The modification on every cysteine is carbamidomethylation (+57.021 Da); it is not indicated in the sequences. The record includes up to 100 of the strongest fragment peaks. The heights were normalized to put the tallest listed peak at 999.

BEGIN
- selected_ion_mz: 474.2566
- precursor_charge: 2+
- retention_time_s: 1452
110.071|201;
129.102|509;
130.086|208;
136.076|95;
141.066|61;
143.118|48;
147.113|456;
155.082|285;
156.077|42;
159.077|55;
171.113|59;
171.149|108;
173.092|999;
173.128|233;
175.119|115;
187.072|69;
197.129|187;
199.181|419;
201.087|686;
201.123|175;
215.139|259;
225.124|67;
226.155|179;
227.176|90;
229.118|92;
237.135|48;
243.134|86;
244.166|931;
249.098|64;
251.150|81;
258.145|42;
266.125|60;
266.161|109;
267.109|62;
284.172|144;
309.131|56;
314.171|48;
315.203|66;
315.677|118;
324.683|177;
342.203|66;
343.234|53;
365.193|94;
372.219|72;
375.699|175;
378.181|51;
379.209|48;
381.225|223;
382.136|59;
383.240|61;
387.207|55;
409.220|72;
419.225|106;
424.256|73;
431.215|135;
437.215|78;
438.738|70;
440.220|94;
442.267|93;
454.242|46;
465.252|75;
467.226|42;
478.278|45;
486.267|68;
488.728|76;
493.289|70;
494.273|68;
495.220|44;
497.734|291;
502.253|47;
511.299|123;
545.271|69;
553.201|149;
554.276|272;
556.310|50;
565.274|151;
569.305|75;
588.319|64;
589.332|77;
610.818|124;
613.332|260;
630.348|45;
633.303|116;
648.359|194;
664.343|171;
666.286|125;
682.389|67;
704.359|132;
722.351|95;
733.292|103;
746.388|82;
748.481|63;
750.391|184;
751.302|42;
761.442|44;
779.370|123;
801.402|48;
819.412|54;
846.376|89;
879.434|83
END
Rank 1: ADLHQVHK 99%
Molecular formula: C41H66N14O12
Calculated mass: 946.4985 Da
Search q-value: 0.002
Observed mass: 946.499 Da
Order taken from the database: none
Identified fragments: 129.102 -> y1-H2O; 147.113 -> y1; 381.225 -> y6²⁺; 130.086 -> y1-NH3; 110.071 -> Imm-H; 648.359 -> y5; 324.683 -> y5²⁺; 664.343 -> b6; 565.274 -> b5; 284.172 -> y2; 511.299 -> y4; 266.161 -> y2-H2O; 437.215 -> b4; 465.252 -> parent-H2O²⁺; 409.220 -> a4; 493.289 -> y4-H2O; 438.738 -> y7²⁺; 187.072 -> b2; 494.273 -> y4-NH3; 383.240 -> y3; 159.077 -> a2; 801.402 -> b7; 761.442 -> y6

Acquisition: Species listed for the study: Sulfurospirillum multivorans and Sulfurospirillum cavolei NBRC 109482. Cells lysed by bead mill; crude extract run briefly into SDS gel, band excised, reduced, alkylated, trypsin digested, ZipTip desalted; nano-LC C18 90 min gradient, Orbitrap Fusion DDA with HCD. Sample details: material: cells; extract: crude extract, short SDS gel cleanup. Proteins were digested with trypsin. Data were collected with HCD fragmentation on Orbitrap Fusion.